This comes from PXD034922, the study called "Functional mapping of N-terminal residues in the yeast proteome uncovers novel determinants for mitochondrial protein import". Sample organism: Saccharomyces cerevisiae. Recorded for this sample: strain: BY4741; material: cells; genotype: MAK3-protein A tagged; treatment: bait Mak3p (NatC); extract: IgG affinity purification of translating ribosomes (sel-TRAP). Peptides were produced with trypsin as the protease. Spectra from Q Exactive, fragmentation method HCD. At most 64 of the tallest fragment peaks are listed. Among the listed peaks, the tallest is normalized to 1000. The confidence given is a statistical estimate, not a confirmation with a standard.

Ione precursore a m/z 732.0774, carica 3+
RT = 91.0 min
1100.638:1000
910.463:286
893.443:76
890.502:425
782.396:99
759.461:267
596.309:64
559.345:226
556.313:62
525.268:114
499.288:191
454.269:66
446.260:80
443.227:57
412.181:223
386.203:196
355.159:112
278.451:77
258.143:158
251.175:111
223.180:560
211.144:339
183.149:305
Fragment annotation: {"internal PL-CO": 183.149, "internal PL": 211.144, "b3": 258.143, "internal PEQ": 355.159, "b4": 386.203, "internal GPEQ": 412.181, "y4": 446.260, "b5": 499.288, "b6": 556.313, "y5": 559.345, "y7": 759.461, "y8": 890.502, "b9-NH3": 893.443, "b9": 910.463, "y10": 1100.638}
Candidate peptides:
- SGIQLGPEQLAPLMTVLGLEK: 99%
Monoisotopic mass: 2193.2079 Da; Share of listed intensity explained: 77%; Bond coverage: 10 of 20; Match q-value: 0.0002; Species: Saccharomyces cerevisiae